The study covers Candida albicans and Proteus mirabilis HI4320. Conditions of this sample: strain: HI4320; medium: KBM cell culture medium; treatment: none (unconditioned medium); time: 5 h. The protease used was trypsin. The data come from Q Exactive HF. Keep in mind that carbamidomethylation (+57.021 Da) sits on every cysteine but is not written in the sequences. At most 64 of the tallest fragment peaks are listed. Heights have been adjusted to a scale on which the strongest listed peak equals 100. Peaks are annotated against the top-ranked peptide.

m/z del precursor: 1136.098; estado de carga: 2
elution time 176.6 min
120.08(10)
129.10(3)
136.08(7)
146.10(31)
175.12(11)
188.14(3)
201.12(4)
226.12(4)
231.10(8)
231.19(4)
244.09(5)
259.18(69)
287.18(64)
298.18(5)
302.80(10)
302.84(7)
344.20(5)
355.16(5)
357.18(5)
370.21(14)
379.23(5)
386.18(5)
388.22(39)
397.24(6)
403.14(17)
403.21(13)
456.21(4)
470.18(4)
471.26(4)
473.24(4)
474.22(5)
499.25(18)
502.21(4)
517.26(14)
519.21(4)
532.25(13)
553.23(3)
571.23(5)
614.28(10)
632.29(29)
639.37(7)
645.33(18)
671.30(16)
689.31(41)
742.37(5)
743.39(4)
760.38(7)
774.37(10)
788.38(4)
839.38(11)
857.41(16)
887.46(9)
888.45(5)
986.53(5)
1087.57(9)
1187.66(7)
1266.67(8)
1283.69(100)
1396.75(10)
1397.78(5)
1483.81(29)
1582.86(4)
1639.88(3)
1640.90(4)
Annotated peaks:
mz,ion
120.08,immonium F
175.12,y1
201.12,SI internal
231.10,TE internal
244.09,EN internal
259.18,a2
287.18,b2
298.18,SIP internal
357.18,IEN internal
370.21,b3-H2O
386.18,y3-NH3
388.22,b3
397.24,VSIP internal
403.14,TEDG internal
403.21,y3
499.25,b4-H2O
517.26,b4
532.25,y4
614.28,b5-H2O
632.29,b5
639.37,PVTVIE internal
645.33,y5
671.30,b6-H2O
689.31,b6
760.38,a7
774.37,y6
788.38,b7
857.41,b8-H2O
887.46,y7
986.53,y8
1087.57,y9
1266.67,y11-NH3
1283.69,y11
1483.81,y13
1582.86,y14
1639.88,y15
Matches:
1. [+26.0157]-IFTEDGVSIPVTVIEIENNR, probability 90%
Backbone bonds with an ion: 15 of 19; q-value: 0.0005; Protein: Large ribosomal subunit protein uL3 (rplC, B4F1I4); Species: Proteus mirabilis; Neutral mass: 2270.181 Da